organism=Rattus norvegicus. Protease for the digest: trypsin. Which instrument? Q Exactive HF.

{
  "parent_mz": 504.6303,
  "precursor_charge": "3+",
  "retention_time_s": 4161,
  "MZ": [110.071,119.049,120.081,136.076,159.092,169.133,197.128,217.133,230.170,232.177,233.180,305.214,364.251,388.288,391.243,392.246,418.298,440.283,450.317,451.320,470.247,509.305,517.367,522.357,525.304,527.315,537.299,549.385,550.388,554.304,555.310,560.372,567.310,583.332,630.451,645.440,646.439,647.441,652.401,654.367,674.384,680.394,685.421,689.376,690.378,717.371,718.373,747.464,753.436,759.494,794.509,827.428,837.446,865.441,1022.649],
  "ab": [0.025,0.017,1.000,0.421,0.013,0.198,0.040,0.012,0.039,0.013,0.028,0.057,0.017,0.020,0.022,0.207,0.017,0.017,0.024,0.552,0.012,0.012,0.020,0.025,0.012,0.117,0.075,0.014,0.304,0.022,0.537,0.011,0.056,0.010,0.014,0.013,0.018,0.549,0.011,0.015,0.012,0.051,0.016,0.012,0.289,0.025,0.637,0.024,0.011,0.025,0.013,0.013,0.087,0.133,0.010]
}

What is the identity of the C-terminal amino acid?
Residue: lysine (K).

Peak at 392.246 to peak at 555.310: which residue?
A gap of 163.064 fits tyrosine (Y), residue mass 163.063.

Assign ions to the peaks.
451.320 y1
550.388 y2
647.441 y3
794.509 y4
392.246 b1
555.310 b2
718.373 b3
865.441 b4
537.299 b2-H2O
364.251 a1
527.315 a2
690.378 a3
837.446 a4
169.133 internal PV-CO
197.128 internal PV
120.081 Imm-F
136.076 Imm-Y
305.214 tag ion

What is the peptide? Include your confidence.
(tmtpro)-SYYFPVK(tmtpro), 99%

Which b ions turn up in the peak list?
b1, b2, b3 and b4.

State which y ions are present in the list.
y1, y2, y3 and y4.

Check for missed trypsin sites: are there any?
None were missed.